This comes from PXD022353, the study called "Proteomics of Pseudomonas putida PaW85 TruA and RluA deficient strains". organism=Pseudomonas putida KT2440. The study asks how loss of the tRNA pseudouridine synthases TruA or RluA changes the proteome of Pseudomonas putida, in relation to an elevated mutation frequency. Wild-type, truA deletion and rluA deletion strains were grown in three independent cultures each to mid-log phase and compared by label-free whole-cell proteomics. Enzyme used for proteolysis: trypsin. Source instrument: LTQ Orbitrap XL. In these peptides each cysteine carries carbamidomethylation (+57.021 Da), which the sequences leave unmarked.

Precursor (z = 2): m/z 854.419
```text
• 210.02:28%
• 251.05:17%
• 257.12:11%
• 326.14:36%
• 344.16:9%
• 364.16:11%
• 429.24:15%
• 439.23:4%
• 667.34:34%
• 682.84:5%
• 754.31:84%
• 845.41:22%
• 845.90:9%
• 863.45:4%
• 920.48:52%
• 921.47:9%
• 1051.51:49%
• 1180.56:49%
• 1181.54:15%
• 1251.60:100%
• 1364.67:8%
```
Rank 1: AGQSIAEMGSTGTDRVK (90%)
Mods: none | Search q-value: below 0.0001 | From protein: Metallopeptidase, M23B subfamily (PP_1622, Q88ME9) | Residues: 225-241 | Protein's organism: Pseudomonas putida
Matched peaks: b3 at 257.12, b4-H2O at 326.14, b4 at 344.16, b5-H2O at 439.23, y13^2 at 682.84, precursor-H2O^2 at 845.41, precursor-NH3^2 at 845.90, y8 at 863.45, y9 at 920.48, y10 at 1051.51, y11 at 1180.56, y12 at 1251.60, y13 at 1364.67